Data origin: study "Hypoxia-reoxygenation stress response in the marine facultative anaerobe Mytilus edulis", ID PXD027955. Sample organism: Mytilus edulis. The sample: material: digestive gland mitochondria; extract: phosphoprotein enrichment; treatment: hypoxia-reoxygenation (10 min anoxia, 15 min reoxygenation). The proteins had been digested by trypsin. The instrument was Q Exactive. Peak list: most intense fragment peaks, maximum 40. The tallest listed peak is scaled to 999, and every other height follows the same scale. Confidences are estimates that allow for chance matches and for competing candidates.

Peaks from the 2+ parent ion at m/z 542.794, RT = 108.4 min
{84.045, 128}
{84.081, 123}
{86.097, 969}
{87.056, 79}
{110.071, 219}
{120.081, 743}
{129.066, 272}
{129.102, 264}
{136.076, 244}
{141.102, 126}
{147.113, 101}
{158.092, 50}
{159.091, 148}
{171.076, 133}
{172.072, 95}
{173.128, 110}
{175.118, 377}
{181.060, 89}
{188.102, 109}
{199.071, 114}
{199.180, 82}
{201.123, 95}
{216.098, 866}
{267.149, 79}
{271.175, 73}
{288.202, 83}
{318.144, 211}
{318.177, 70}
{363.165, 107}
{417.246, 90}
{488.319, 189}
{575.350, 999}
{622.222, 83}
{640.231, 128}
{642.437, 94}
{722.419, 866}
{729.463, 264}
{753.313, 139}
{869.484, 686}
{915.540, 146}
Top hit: TNFFSSLLR, very strong
PTMs: none
Formula: C50H77N13O14
Matched intensity: 66%
Backbone bonds with an ion: 6 of 8
Precursor neutral mass: 1083.573 Da
Order taken from the database: T1-N2, S6-L7
Interpreted peaks: [(86.097, "imm(L/I)"), (87.056, "imm(N)"), (120.081, "imm(F)"), (158.092, "y1-NH3"), (173.128, "internal-SL-CO"), (175.118, "y1"), (188.102, "a2"), (199.071, "b2-NH3"), (201.123, "internal-SL"), (216.098, "b2"), (271.175, "y2-NH3"), (288.202, "y2"), (363.165, "b3"), (488.319, "y4"), (575.350, "y5"), (722.419, "y6"), (869.484, "y7")]
Likely also present: DHADSNIVIMLVGNK (3+, m/z 542.61): y1 147.113, y3 318.177, y4 417.246, b6 640.231, b7 753.313